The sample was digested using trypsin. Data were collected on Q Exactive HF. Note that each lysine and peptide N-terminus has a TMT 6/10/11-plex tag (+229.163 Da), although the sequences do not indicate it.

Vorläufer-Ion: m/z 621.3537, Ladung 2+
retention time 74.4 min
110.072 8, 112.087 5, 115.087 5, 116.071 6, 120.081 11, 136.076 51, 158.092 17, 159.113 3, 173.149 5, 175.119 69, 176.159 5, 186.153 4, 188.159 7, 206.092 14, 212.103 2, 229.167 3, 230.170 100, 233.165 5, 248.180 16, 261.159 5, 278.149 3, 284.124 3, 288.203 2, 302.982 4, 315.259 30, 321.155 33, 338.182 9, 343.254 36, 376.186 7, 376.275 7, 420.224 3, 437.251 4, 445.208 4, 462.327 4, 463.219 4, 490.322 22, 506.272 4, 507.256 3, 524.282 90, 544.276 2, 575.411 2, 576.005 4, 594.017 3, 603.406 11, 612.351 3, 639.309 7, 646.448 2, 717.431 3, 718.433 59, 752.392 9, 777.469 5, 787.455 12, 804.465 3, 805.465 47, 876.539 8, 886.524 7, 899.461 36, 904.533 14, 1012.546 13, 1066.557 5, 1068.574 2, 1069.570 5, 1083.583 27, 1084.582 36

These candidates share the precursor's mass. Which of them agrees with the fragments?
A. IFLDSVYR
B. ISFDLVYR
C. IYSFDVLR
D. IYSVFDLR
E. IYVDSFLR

Choose A, IFLDSVYR.

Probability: 99%
Ion assignments: 112.087: imm. R-NH3, 120.081: imm. F, 136.076: imm. Y, 158.092: y1-NH3, 175.119: y1, 230.170: tag ion, 233.165: internal FL-CO, 261.159: internal FL, 315.259: a1, 321.155: y2-NH3, 338.182: y2, 343.254: b1, 376.186: internal FLD, 420.224: y3-NH3, 437.251: y3, 462.327: a2, 463.219: internal FLDS, 490.322: b2, 506.272: y4-H2O, 507.256: y4-NH3, 524.282: y4, 575.411: a3, 603.406: b3, 612.351: precursor-H2O++, 639.309: y5, 718.433: b4, 752.392: y6, 777.469: a5, 787.455: b5-H2O, 805.465: b5, 876.539: a6, 886.524: b6-H2O, 899.461: y7, 904.533: b6